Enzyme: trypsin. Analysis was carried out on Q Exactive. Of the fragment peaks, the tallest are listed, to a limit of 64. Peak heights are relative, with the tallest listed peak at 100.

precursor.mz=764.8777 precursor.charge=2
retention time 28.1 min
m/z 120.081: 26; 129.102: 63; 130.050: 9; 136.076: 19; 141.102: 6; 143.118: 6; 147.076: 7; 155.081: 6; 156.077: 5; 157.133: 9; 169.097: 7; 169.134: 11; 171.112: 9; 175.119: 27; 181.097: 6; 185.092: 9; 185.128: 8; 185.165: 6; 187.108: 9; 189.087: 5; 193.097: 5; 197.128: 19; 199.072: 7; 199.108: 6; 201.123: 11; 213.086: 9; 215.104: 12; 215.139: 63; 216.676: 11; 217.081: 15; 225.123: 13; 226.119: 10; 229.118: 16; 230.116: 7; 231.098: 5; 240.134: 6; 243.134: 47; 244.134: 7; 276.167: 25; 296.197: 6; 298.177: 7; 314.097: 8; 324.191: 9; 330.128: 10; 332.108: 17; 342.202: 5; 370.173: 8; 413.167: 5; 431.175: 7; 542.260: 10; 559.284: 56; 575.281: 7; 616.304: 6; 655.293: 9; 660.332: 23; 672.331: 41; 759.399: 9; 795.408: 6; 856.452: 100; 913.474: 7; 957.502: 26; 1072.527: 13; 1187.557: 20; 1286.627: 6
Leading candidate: ELVDDTPVTPGETR (99%)
Modified residues: none
Formula: C64H105N17O26
Calculated mass: 1527.7417 Da
Error: -0.5 ppm
Matched intensity: 66%
Bonds covered: 10 of 13
Neutral mass: 1527.741 Da
Termini: one end was not made by the enzyme
Fragment annotation:
| m/z | ion |
|---|---|
| 155.081 | int PG |
| 169.134 | int PV-CO |
| 171.112 | int TP-CO |
| 175.119 | y1 |
| 181.097 | int TP-H2O |
| 187.108 | int VD-CO |
| 189.087 | int DT-CO |
| 197.128 | int PV |
| 199.072 | int DT-H2O |
| 199.108 | int TP |
| 201.123 | int VT |
| 213.086 | int ET-H2O |
| 215.104 | int VD |
| 215.139 | a2 |
| 217.081 | int DT |
| 225.123 | b2-H2O |
| 231.098 | int ET |
| 243.134 | b2 |
| 276.167 | y2 |
| 298.177 | int TPV |
| 314.097 | int DDT-H2O |
| 324.191 | b3-H2O |
| 330.128 | int VDD |
| 332.108 | int DDT |
| 342.202 | b3 |
| 431.175 | int VDDT |
| 542.260 | y5-NH3 |
| 559.284 | y5 |
| 655.293 | b6-H2O |
| 660.332 | y6 |
| 759.399 | y7 |
| 856.452 | y8 |
| 957.502 | y9 |
| 1072.527 | y10 |
| 1187.557 | y11 |
| 1286.627 | y12 |